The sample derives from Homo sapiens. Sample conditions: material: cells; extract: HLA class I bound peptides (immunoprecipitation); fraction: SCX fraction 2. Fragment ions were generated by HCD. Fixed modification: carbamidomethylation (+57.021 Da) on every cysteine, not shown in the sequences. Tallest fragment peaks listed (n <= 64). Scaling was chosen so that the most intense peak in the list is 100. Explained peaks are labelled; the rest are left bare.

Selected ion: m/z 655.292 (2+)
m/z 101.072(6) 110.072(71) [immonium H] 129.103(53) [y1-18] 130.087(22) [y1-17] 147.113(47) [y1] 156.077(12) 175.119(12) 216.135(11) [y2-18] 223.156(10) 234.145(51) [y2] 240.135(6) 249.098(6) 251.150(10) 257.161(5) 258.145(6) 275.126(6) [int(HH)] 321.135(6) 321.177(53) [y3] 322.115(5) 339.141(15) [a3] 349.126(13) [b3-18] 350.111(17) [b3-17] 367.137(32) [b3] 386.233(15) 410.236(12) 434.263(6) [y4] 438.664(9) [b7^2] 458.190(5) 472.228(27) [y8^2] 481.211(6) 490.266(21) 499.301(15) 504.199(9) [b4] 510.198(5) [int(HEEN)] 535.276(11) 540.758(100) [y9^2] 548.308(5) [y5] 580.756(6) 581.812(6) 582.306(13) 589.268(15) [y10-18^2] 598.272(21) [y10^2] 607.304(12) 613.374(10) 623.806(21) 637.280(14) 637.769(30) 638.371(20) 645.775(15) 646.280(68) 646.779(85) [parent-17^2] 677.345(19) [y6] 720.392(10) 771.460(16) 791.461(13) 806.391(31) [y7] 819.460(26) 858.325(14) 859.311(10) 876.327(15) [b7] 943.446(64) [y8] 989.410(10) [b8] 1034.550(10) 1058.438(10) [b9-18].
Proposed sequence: NN[Deamidated]HHEENISSK (very likely, 85%); N[Deamidated]NHHEENISSK (long shot, 10%)
Formula: C52H80N18O22; Share of listed intensity explained: 63%; Bonds covered: 10 of 10; Organism: Homo sapiens